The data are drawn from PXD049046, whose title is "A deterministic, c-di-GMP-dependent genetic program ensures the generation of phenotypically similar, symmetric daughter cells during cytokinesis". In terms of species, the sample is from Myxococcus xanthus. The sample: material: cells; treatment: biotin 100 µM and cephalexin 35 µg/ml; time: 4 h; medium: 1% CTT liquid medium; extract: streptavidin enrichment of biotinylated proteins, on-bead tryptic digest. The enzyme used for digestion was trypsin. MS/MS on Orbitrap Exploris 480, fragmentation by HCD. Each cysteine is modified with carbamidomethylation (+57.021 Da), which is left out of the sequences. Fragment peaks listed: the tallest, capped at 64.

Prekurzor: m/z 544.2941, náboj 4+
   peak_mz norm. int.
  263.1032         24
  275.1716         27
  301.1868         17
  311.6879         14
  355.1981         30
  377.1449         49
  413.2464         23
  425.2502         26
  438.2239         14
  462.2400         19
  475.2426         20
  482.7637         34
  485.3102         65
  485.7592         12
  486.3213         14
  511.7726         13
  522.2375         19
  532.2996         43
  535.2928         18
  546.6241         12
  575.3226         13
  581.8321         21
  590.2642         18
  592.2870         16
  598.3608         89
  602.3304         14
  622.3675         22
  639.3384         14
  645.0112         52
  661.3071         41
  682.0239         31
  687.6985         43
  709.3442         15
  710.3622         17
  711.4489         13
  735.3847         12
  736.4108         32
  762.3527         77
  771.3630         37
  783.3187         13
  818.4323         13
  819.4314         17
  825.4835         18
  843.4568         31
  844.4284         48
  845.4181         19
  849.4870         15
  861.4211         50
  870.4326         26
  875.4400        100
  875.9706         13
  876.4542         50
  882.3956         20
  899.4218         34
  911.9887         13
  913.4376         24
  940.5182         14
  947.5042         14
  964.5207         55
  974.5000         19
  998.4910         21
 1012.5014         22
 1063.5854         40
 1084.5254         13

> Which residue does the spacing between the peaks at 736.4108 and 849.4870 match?
Delta = 113.0762; match: leucine or isoleucine (L/I) (residue mass 113.0841).

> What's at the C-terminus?
Residue: lysine (K).

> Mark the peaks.
y3+ +AGK (275.17), y5+ +PL (485.31), y6+ +H (622.37), y6++ (311.69), y7+ +N (736.41), y8+ +L (849.49), y8++ (425.25), y9+ +D (964.52), y9++ (482.76), y10+ +V (1063.59), y10++ (532.30), y10+++ (355.20), y11++ +V (581.83), y18+++ (645.01), y19+++ +Q (687.70), b8+ (913.44), b9+ +V (1012.50), y9-NH3+ (947.50)

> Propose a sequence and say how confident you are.
IQEVRDDGVVVDLNHPLAGK (99%)
Further peaks fit a co-eluting peptide: VLLTADGGWR [z=2] - y4+ (475.24), y5+ (590.26), y6+ (661.31), y7+ (762.35), y8+ (875.44)